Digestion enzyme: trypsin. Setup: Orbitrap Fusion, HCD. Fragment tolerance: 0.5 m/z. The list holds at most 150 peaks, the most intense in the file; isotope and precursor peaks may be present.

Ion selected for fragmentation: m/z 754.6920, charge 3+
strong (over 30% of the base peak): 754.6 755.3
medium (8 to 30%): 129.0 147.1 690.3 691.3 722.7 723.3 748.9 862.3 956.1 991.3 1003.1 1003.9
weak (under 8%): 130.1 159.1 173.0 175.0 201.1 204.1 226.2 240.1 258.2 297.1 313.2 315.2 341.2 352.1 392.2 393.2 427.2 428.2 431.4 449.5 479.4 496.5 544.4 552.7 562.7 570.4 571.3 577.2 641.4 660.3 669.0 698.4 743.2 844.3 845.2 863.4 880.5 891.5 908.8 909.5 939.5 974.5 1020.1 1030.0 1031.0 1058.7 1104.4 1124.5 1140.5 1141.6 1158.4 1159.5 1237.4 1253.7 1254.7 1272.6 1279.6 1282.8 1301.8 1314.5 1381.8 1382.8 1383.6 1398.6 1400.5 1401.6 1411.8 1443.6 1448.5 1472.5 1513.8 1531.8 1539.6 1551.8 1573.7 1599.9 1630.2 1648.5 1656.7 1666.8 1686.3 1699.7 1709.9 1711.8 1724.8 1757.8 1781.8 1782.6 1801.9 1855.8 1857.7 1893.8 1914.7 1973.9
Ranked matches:
#1 EQGMEGARDLALEMANRGEGK (prob. 0.99)
Modifications: none
Molecular formula: C90H152N30O34S2
Error: +0.6 ppm
Share of listed intensity explained: 28%
Bond coverage: 9 of 20
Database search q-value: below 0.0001
Residues whose order the peaks leave open: E1-Q2, G3-M4, E5-A7, R8-A11, M14-A15, N16-E19
Identified fragments:
- y1, 147.1
- y2, 204.1
- y6, 660.3
- y8, 862.3
- y9, 991.3
- y9^2, 496.5
- y10, 1104.4
- y10^2, 552.7
- y17^2, 908.8
- y19^2, 1003.1
- y19^3, 669.0
- b2, 258.2
- b7^2, 352.1
- b11, 1158.4
- b13, 1400.5
- b19^2, 1030.0
- y1-H2O, 129.0
- b2-H2O, 240.1
- b3-H2O, 297.1
- b11-H2O, 1140.5
- b12-H2O, 1253.7
- b12-NH3, 1254.7
- b13-NH3, 1383.6
- precursor-H2O^3, 748.9
- y8 13C, 863.4
- b11-H2O 13C, 1141.6
- b13 13C, 1401.6